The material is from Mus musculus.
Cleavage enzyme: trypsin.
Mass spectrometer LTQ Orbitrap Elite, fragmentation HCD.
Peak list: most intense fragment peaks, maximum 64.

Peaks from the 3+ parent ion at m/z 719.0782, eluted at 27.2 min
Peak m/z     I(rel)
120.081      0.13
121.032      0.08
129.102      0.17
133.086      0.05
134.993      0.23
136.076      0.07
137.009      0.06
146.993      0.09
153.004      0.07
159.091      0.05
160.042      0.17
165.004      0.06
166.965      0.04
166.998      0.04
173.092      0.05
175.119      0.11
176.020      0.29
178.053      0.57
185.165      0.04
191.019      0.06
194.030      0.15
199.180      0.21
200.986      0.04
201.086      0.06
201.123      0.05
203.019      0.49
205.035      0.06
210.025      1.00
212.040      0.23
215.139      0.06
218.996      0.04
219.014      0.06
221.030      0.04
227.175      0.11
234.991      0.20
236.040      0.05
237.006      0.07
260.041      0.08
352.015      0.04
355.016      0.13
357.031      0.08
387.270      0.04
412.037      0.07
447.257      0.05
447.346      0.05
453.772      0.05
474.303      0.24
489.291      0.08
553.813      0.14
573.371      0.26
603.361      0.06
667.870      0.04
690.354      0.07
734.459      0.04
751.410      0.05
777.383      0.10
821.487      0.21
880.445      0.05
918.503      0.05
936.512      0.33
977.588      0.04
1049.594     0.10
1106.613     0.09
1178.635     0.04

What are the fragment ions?
120.081 (imm. F), 175.119 (y1), 199.180 (a2), 227.175 (b2), 387.270 (y3), 447.257 (FVSL internal), 453.772 (b8(2+)), 474.303 (y4), 489.291 (b9(2+)), 553.813 (b10(2+)), 573.371 (y5), 603.361 (b5-H2O), 667.870 (b12(2+)), 734.459 (b6), 821.487 (y7), 918.503 (y8-H2O), 936.512 (y8), 1049.594 (y9), 1106.613 (b10), 1178.635 (y10)

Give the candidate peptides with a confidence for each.
LLEKHITAAEIDTFVSLVR
Confidence in the match: firm, 99%

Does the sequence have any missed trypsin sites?
Yes; the enzyme missed 1, after K4.

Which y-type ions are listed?
y1, y3, y4, y5, y7, y8, y9 and y10.